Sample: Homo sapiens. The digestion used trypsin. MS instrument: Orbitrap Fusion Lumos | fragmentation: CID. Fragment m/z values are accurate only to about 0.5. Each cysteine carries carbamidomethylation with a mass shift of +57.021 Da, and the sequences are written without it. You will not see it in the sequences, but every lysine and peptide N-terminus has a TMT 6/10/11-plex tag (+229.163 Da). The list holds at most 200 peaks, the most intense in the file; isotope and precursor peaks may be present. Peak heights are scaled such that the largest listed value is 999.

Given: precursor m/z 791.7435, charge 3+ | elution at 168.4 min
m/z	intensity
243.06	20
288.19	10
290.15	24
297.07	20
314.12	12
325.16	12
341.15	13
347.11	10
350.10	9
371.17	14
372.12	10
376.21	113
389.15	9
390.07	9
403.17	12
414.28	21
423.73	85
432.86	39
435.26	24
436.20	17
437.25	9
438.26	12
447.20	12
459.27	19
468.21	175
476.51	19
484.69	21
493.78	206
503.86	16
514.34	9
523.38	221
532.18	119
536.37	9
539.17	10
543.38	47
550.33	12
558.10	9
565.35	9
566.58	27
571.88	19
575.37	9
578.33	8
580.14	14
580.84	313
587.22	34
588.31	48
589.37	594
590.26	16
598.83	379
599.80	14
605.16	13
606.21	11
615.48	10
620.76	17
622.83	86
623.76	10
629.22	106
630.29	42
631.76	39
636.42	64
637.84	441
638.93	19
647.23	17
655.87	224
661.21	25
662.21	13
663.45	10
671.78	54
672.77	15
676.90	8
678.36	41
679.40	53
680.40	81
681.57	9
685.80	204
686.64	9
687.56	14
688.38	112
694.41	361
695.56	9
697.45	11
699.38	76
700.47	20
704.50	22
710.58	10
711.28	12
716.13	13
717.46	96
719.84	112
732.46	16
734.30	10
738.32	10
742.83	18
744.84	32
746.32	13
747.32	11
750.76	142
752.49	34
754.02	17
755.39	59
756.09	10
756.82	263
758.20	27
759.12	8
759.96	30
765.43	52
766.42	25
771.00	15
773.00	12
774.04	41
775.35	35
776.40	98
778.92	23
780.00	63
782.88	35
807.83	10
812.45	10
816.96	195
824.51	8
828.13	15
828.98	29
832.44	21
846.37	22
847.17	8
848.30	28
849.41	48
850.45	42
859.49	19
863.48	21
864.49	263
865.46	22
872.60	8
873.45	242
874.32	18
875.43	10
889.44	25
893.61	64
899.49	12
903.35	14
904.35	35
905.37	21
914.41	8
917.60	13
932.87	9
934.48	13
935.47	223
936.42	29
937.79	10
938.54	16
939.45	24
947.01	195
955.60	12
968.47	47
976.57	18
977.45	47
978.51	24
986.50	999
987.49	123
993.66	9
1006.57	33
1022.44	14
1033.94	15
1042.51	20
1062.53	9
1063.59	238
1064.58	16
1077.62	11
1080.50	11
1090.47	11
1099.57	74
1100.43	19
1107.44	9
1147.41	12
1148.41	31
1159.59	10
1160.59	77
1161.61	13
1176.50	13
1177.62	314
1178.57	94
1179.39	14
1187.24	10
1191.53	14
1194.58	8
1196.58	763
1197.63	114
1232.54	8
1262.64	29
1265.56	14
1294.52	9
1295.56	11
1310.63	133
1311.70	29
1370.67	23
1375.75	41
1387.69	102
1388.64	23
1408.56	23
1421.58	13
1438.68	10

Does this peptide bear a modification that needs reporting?
None to report.

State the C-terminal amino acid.
That is arginine (R).

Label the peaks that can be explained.
290.15 y2
414.28 b2
468.21 b7++
493.78 y8++
532.18 y4
543.38 b3
589.37 b9++
598.83 y10++
637.84 b10++
655.87 y11++
661.21 y5
662.21 y5 isotope
694.41 b11++
699.38 b5-H2O
700.47 b5-H2O isotope
717.46 b5
719.84 y12++
755.39 y13++
776.40 y6
828.98 y14++
864.49 b6
865.46 b6 isotope
889.44 y7
935.47 b7
936.42 b7 isotope
968.47 y8-H2O
986.50 y8
987.49 y8 isotope
1063.59 b8
1064.58 b8 isotope
1099.57 y9
1100.43 y9 isotope
1160.59 b9-NH3
1161.61 b9-NH3 isotope
1177.62 b9
1178.57 b9 isotope
1196.58 y10
1197.63 y10 isotope
1310.63 y11
1311.70 y11 isotope
1370.67 b11-NH3
1387.69 b11
1388.64 b11 isotope

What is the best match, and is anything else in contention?
1. ALESSFAQNPLPLDEELDR - secure, 99%

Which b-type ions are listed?
b2, b3, b5, b6, b7, b8, b9, b10 and b11.

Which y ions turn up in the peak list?
y2, y4, y5, y6, y7, y8, y9, y10, y11, y12, y13 and y14.

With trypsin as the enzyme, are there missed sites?
Missed cleavages: none.